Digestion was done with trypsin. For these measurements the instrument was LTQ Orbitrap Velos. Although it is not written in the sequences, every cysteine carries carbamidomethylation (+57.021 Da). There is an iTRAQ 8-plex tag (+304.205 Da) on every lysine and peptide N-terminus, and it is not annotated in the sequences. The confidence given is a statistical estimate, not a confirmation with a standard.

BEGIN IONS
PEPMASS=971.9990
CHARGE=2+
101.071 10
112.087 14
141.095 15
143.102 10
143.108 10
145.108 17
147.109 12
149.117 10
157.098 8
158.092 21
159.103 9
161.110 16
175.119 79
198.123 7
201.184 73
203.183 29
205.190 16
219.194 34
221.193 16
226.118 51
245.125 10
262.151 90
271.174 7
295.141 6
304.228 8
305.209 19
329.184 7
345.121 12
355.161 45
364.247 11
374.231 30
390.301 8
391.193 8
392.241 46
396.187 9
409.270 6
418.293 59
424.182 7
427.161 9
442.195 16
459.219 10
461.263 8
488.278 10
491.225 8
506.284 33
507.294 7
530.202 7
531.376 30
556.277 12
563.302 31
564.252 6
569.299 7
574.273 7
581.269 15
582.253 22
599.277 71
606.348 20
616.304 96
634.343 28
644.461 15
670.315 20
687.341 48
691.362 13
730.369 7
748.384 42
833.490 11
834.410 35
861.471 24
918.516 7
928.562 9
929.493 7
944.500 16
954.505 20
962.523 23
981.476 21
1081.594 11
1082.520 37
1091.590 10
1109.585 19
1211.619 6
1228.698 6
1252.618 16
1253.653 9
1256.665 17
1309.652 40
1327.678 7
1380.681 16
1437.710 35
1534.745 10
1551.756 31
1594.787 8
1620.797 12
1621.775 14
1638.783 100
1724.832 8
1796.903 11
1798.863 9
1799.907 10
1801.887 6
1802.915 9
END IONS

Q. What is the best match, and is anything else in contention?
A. SNGAGGLTFFAPQESR
ID confidence: 0.99

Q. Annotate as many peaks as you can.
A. 175.119: y1 | 262.151: y2 | 391.193: y3 | 616.304: y5 | 687.341: y6 | 834.410: y7 | 981.476: y8 | 1082.520: y9 | 1252.618: y11 | 1309.652: y12 | 1380.681: y13 | 1437.710: y14 | 1551.756: y15 | 392.241: b1 | 506.284: b2 | 563.302: b3 | 634.343: b4 | 691.362: b5 | 748.384: b6 | 861.471: b7 | 962.523: b8 | 1109.585: b9 | 1256.665: b10 | 1327.678: b11 | 158.092: y1-NH3 | 245.125: y2-NH3 | 599.277: y5-NH3 | 670.315: y6-NH3 | 1534.745: y15-NH3 | 488.278: b2-H2O | 730.369: b6-H2O | 944.500: b8-H2O | 1091.590: b9-H2O | 364.247: a1 | 606.348: a4 | 1081.594: a9 | 198.123: PQ-CO internal | 226.118: PQ internal | 295.141: FF internal | 329.184: GGLT internal | 355.161: PQE internal | 442.195: PQES internal | 101.071: immonium Q | 112.087: immonium R-NH3 | 305.209: tag ion

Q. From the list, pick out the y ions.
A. y1, y2, y3, y5, y6, y7, y8, y9, y11, y12, y13, y14 and y15.

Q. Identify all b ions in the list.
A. b1, b2, b3, b4, b5, b6, b7, b8, b9, b10 and b11.